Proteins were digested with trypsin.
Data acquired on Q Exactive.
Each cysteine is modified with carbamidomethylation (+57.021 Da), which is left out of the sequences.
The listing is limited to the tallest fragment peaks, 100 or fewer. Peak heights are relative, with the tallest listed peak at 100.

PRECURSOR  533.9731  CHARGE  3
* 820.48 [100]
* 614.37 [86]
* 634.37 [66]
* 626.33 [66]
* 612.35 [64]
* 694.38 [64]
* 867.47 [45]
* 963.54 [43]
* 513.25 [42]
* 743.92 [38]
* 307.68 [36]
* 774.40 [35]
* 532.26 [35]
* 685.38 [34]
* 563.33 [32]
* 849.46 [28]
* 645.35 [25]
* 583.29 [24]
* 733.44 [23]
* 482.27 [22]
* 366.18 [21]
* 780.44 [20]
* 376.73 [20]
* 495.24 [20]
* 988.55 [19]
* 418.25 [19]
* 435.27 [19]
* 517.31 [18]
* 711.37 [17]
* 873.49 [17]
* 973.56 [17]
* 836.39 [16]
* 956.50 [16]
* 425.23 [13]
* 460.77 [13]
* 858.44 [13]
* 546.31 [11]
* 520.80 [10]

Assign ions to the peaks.
435.27 -> y3 +FLR | 563.33 -> y4 +Q | 634.37 -> y5 +A | 733.44 -> y6 +V | 820.48 -> y7 +S | 988.55 -> y9 +PA | 694.38 -> y12++ +ERN | 743.92 -> y13++ +V | 612.35 -> b5 | 780.44 -> b7 +PA | 867.47 -> b8 +S | 418.25 -> y3-NH3 | 546.31 -> y4-NH3 | 873.49 -> y8-H2O | 685.38 -> y12-H2O++ | 849.46 -> b8-H2O | 425.23 -> b8-H2O++

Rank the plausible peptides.
1) LVERNPASVAQFLR (very high)

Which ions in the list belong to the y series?
y3, y4, y5, y6, y7, y9, y12 and y13.

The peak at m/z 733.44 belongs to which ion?
m/z 733.44 represents y6, namely the last 6 residues (VAQFLR), charge 1+.

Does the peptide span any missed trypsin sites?
1 in total, after R4.